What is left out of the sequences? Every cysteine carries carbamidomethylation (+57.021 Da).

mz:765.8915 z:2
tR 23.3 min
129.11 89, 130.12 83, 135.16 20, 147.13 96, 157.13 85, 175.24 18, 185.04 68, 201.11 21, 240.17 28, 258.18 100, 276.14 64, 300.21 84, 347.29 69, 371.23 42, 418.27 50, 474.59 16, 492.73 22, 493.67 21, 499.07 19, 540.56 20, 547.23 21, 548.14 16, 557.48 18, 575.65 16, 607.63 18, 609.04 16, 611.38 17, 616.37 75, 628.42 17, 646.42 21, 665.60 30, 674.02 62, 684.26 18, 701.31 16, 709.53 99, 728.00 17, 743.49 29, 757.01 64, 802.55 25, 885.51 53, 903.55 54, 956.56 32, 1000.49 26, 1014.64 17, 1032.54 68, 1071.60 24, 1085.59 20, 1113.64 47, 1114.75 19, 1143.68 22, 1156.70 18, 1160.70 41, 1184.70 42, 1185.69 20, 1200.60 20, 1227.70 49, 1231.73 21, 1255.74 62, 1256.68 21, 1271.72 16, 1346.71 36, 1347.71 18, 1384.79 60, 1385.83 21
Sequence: LADAQETRVEAAEK
Reliability: 99%
Mods: none
Elemental formula: C63H107N19O25
Theoretical neutral mass: 1529.7686 Da
Explained intensity: 68%
Backbone bonds with an ion: 13 of 13
Peak identities: 147.13 y1, 276.14 y2, 347.29 y3, 418.27 y4, 547.23 y5, 646.42 y6, 802.55 y7, 903.55 y8, 1032.54 y9, 1160.70 y10, 1231.73 y11, 616.37 y11^2, 1346.71 y12, 674.02 y12^2, 709.53 y13^2, 300.21 b3, 371.23 b4, 885.51 b8, 1113.64 b10, 557.48 b10^2, 1184.70 b11, 1255.74 b12, 1384.79 b13, 129.11 y1-H2O, 1014.64 y9-H2O, 1143.68 y10-NH3, 611.38 b6-NH3, 157.13 a2, 1085.59 a10, 1156.70 a11, 628.42 b6 or y6-H2O, 757.01 parent-H2O^2, 1114.75 b10 M+1, 1185.69 b11 M+1, 1256.68 b12 M+1, 1347.71 y12 M+1, 1385.83 b13 M+1

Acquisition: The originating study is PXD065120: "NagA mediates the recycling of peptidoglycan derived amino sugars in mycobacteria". The sample derives from Mycolicibacterium smegmatis. The sample: material: whole cells; medium: Middlebrook 7H9; time: mid-exponential phase (OD600 0.8); genotype: wild type. Protein cleavage by trypsin. Measurements were performed with Orbitrap Fusion as the instrument. Fragment m/z values are accurate only to about 0.5.